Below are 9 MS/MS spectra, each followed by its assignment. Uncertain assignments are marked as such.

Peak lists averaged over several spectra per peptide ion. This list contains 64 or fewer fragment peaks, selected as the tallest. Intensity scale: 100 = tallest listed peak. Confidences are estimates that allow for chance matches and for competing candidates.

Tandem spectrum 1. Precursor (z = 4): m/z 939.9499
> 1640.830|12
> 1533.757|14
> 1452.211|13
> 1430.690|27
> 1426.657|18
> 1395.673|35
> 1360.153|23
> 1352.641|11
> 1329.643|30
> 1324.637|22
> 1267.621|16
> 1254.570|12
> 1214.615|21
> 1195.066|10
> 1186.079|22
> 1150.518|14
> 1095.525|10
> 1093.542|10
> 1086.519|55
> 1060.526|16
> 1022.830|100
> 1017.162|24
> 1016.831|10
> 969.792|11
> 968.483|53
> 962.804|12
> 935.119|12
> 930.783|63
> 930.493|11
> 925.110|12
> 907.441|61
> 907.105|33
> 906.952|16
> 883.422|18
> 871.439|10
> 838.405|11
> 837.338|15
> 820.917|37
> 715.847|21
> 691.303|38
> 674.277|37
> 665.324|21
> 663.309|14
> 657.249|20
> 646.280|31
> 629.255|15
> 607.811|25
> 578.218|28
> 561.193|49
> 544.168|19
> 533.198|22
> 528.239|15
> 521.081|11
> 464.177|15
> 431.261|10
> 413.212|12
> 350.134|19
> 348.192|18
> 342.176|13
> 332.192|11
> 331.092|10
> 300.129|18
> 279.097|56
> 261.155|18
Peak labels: 261.155 is y2, 279.097 is b2, 300.129 is internal ANN, 332.192 is y3, 342.176 is internal NNI, 348.192 is internal YLA, 350.134 is b3, 413.212 is internal ANNI, 464.177 is b4, 561.193 is b5-NH3, 578.218 is b5, 607.811 is y11(2+), 663.309 is a6, 665.324 is y12(2+), 674.277 is b6-NH3, 691.303 is b6, 715.847 is y13(2+), 820.917 is y15(2+), 837.338 is b7-NH3, 838.405 is y8, 871.439 is y16(2+), 883.422 is y24(3+), 906.952 is y17(2+), 907.105 is y25(3+), 907.441 is y25(3+) 13C, 930.783 is y26(3+), 968.483 is y27(3+), 1022.830 is y28(3+), 1060.526 is y29(3+), 1086.519 is y10, 1186.079 is y22(2+), 1214.615 is y11, 1267.621 is y23(2+), 1324.637 is y24(2+), 1329.643 is y12, 1360.153 is y25(2+), 1395.673 is y26(2+), 1430.690 is y13, 1452.211 is y27(2+), 1640.830 is y15
Best hit: YDANNIYLAANYGETRN[+0.9840]ATPITN[+0.9840]KFTNTSGFANK
Certainty: good, 95%
Organism: Escherichia coli

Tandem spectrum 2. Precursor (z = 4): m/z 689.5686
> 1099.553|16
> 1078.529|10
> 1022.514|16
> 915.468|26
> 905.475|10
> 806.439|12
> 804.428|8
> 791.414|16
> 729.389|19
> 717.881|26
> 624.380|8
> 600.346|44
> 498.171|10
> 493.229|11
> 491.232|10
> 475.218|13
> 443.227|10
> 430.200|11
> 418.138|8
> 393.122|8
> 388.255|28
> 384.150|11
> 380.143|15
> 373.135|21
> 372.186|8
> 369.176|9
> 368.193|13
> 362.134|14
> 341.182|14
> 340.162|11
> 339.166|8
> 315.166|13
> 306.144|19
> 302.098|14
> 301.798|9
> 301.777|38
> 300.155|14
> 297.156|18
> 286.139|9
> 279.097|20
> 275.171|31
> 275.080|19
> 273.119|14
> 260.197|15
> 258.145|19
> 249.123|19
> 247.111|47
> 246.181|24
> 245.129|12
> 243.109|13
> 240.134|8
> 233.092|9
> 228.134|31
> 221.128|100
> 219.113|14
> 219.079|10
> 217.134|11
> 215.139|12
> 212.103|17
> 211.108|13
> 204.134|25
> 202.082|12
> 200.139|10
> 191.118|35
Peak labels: 246.181 is y2, 279.097 is b2, 362.134 is b3-H2O, 380.143 is b3, 388.255 is y4, 475.218 is b4-H2O, 493.229 is b4, 729.389 is y7-H2O, 804.428 is y8, 905.475 is y9, 1099.553 is y11
Best hit: YDTIIC[+57.0215]NYPNGDMVGHTGVMEAAVK
Certainty: good, 90%
Organism: Escherichia coli

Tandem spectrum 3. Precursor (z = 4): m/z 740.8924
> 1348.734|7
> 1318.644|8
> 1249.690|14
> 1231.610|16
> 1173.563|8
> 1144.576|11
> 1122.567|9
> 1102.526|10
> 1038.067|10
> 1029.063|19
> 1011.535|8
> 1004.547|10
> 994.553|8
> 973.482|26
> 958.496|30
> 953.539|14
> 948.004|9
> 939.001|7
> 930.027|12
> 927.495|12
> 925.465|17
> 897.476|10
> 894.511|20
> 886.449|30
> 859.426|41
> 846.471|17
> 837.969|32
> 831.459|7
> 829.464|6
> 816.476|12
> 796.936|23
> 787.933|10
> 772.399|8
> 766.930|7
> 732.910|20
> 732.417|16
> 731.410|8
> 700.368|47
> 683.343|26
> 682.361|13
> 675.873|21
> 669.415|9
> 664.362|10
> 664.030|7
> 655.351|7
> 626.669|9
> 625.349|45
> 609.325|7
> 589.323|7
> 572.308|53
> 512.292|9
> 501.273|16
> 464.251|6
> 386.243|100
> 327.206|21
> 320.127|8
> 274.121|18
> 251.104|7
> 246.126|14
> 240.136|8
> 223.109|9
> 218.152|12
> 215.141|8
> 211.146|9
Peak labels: 211.146 is internal PI, 215.141 is internal IT, 218.152 is y2, 240.136 is internal PAA, 246.126 is internal SW-CO, 274.121 is internal SW, 327.206 is b3, 386.243 is y4, 501.273 is y5, 572.308 is y6, 683.343 is y7-NH3, 700.368 is y7, 837.969 is b15(2+), 886.449 is y8, 894.511 is b16(2+), 930.027 is b17(2+), 973.482 is y9, 994.553 is b18(2+), 1029.063 is b19-H2O(2+), 1038.067 is b19(2+), 1102.526 is y10, 1122.567 is b10, 1173.563 is y11
Best hit: VVQPDRNDPTKITPILAESWQADPAAK
Certainty: firm, 99%

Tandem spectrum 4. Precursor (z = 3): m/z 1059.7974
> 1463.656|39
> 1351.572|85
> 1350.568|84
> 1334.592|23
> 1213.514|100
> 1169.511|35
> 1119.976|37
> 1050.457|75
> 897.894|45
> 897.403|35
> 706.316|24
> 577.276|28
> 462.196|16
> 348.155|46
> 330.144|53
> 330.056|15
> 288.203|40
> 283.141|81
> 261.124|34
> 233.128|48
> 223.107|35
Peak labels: 233.128 is a2, 261.124 is b2, 288.203 is y2, 330.144 is b3-H2O, 348.155 is b3, 577.276 is y4, 706.316 is y5, 897.403 is y14(2+), 897.894 is y14(2+) 13C, 1050.457 is y8, 1119.976 is y19(2+), 1169.511 is y20(2+), 1213.514 is y9, 1350.568 is y10, 1351.572 is y10 13C, 1463.656 is y11
Best hit: YPSYN[+0.9840]TIVGSGEN[+0.9840]GC[+57.0215]ILHYTENEC[+57.0215]ELR
Certainty: good, 90%

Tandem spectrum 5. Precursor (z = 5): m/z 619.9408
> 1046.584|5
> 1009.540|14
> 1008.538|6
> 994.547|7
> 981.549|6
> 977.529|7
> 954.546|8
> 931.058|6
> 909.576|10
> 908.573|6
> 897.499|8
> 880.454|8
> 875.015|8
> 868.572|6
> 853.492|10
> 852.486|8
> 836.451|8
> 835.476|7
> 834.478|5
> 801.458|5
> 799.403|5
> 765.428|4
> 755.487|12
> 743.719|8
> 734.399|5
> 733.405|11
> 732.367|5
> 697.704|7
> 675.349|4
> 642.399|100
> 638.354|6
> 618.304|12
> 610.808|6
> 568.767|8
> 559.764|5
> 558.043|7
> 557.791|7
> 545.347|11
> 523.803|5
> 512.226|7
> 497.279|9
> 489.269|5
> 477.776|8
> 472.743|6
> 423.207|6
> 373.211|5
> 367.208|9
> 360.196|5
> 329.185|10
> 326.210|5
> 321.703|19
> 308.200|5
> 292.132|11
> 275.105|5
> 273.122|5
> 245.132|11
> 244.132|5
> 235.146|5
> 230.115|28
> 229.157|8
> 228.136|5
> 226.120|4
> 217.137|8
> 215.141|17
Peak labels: 275.105 is b2-NH3, 292.132 is b2, 321.703 is y6(2+), 512.226 is b10(2+), 545.347 is y5, 559.764 is b11-H2O(2+), 568.767 is b11(2+), 618.304 is b12(2+), 642.399 is y6, 697.704 is b20(3+), 732.367 is b14(2+), 755.487 is y7, 868.572 is y8, 880.454 is b17-H2O(2+), 897.499 is y25(3+), 931.058 is y17(2+)
Best hit: YQGGHNAGHTLVIN[+0.9840]GEKTVLHLIPSGILR
Certainty: good, 90%
Organism: Escherichia coli

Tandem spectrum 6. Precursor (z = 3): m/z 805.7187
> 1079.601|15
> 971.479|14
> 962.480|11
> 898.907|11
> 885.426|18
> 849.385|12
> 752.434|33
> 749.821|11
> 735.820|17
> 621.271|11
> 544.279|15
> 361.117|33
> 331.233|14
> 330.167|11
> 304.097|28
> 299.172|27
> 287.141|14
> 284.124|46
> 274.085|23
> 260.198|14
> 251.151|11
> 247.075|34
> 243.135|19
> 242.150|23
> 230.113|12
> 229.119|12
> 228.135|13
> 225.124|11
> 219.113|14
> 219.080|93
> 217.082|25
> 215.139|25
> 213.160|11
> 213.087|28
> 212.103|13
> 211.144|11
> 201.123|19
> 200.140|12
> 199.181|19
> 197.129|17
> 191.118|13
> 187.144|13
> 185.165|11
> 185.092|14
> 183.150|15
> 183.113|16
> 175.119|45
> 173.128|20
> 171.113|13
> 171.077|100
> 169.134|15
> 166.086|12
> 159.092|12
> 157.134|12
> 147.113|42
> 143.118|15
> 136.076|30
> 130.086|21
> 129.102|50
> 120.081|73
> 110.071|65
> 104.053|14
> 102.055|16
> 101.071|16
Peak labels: 104.053 is immonium M, 110.071 is immonium H, 120.081 is immonium F, 129.102 is y1-H2O, 130.086 is y1-NH3, 147.113 is y1, 219.080 is a2, 228.135 is internal GGL, 247.075 is b2, 260.198 is y2, 284.124 is internal PDA, 304.097 is b3, 331.233 is y3, 361.117 is b4, 544.279 is internal PDALF, 962.480 is y17-H2O(2+), 971.479 is y17(2+)
Best hit: DMGGLPDALFVIDADHEHIAIK with a potassium ion in place of a proton (+37.956 Da) (unlocalised)
Certainty: good, 90%
Organism: Escherichia coli

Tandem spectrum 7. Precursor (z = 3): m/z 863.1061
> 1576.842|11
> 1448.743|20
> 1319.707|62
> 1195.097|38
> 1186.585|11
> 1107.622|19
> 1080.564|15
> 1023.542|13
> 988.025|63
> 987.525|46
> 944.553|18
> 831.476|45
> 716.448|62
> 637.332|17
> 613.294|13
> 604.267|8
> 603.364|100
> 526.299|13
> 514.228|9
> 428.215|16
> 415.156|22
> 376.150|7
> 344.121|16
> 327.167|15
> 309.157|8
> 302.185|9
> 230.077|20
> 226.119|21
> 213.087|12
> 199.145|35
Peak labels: 199.145 is b2, 213.087 is internal PD, 230.077 is internal ND, 302.185 is y5(2+), 344.121 is internal NDN, 376.150 is internal PDY, 415.156 is internal NDNA, 428.215 is b4, 603.364 is y5, 604.267 is internal PDYLD, 613.294 is b6, 716.448 is y6, 831.476 is y7, 944.553 is y8, 988.025 is y17(2+), 1023.542 is y18(2+), 1080.564 is y19(2+), 1107.622 is y9, 1186.585 is y21-NH3(2+), 1195.097 is y21(2+), 1319.707 is y11, 1448.743 is y12, 1576.842 is y13
Best hit: VVNDNAPQ[+0.9840]TAKEPDYLDIPAFLR
Certainty: fair, 80%
Other candidates: VVNDN[+0.9840]APQTAKEPDYLDIPAFLR (speculative, 20%)
These differ only in where the modification sits.
Organism: Escherichia coli

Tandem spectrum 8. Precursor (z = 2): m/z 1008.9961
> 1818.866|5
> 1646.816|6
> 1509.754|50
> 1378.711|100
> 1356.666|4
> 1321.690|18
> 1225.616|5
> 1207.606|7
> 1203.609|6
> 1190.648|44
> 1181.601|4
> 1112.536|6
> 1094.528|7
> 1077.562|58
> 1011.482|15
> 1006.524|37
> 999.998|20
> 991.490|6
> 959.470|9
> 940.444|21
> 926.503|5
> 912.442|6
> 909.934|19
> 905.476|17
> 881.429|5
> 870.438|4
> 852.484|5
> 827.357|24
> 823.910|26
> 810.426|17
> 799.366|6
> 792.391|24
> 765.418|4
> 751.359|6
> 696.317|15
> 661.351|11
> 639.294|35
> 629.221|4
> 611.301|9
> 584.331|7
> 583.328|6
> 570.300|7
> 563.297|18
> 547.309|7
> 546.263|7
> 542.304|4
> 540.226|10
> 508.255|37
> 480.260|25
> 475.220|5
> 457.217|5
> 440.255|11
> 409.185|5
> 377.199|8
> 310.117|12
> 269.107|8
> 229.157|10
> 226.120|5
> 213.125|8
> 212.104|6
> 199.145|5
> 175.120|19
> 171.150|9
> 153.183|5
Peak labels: 171.150 is a2, 175.120 is y1, 199.145 is b2, 269.107 is internal HM, 310.117 is internal GDH, 377.199 is y3, 409.185 is internal VGDH, 480.260 is a5, 508.255 is b5, 547.309 is y5, 611.301 is a6, 639.294 is b6, 661.351 is y6, 696.317 is b7, 792.391 is y7, 799.366 is a8, 823.910 is y15(2+), 827.357 is b8, 881.429 is y16(2+), 905.476 is y8, 909.934 is y17(2+), 912.442 is a9, 940.444 is b9, 959.470 is y18(2+), 999.998 is prec-H2O(2+), 1006.524 is y9, 1011.482 is b10, 1077.562 is y10, 1094.528 is b11-H2O, 1112.536 is b11, 1190.648 is y11, 1207.606 is b12-H2O, 1225.616 is b12, 1321.690 is y12, 1356.666 is b13, 1378.711 is y13, 1509.754 is y14, 1646.816 is y15, 1818.866 is y17
Best hit: VVGDHMGMLATIMNGLAMR
Certainty: firm, 99%

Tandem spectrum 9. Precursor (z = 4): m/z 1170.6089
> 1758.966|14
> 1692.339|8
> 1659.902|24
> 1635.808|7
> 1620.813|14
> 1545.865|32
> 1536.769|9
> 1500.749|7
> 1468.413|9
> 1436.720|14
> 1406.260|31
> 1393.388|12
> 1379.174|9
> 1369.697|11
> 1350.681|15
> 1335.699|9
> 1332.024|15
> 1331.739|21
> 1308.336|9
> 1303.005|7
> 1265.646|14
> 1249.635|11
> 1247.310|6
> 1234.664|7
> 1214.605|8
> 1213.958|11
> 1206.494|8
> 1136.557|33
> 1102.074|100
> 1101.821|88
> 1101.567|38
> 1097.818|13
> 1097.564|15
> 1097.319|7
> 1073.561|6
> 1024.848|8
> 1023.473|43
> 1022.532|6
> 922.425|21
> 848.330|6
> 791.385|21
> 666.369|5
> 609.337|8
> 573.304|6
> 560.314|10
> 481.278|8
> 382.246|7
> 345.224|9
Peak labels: 573.304 is b5, 609.337 is y10-NH3(2+), 666.369 is y11(2+), 1022.532 is y8, 1101.567 is y41(4+), 1101.821 is y41(4+) 13C, 1102.074 is y41(4+) 13C2, 1234.664 is y10, 1265.646 is y35(3+), 1308.336 is y36(3+), 1331.739 is y11, 1332.024 is y37(3+), 1369.697 is y38(3+), 1393.388 is y39(3+), 1468.413 is y41(3+), 1635.808 is y29(2+), 1692.339 is y30(2+)
Best hit: YIPQAIAQGVAAIIAEAKDEATDGEIREMHGVPVIYLSQLNER
Certainty: good, 90%
Organism: Escherichia coli

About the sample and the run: The sample analysed here came from Escherichia coli. The technique used to fragment the peptides was HCD.